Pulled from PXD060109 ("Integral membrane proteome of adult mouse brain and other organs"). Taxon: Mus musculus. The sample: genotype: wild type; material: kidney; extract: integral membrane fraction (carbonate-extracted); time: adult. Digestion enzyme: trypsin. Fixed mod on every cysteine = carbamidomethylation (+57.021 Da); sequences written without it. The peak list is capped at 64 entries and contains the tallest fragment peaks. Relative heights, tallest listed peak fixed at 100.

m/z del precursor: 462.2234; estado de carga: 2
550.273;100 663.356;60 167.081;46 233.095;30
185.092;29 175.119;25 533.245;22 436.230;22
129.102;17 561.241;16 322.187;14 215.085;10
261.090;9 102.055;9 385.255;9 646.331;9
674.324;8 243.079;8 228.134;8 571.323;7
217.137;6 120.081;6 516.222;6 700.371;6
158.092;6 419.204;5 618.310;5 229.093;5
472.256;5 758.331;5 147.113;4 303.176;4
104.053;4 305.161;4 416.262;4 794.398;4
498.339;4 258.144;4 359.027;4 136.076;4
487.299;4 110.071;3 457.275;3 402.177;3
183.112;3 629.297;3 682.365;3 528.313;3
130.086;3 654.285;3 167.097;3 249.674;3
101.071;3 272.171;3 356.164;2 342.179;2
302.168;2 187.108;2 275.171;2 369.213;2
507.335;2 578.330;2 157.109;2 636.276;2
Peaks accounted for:
- 175.119: y1
- 322.187: y2
- 436.230: y3
- 550.273: y4
- 663.356: y5
- 794.398: y6
- 261.090: b2
- 157.109: y1-18
- 158.092: y1-17
- 305.161: y2-17
- 419.204: y3-17
- 533.245: y4-17
- 646.331: y5-17
- 243.079: b2-18
- 356.164: b3-18
- 102.055: a1
- 233.095: a2
- 228.134: internal IN
- 229.093: internal NN
- 342.179: internal INN
- 104.053: immonium M
- 120.081: immonium F
ID: EMINNFR - confident, 99%
Mods: none
Elemental formula: C39H62N12O12S
Precursor mass error: -0.9 ppm
Explained intensity: 58%
Backbone bonds with an ion: 6 of 6
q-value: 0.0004
Order not fixed by the main ion series: none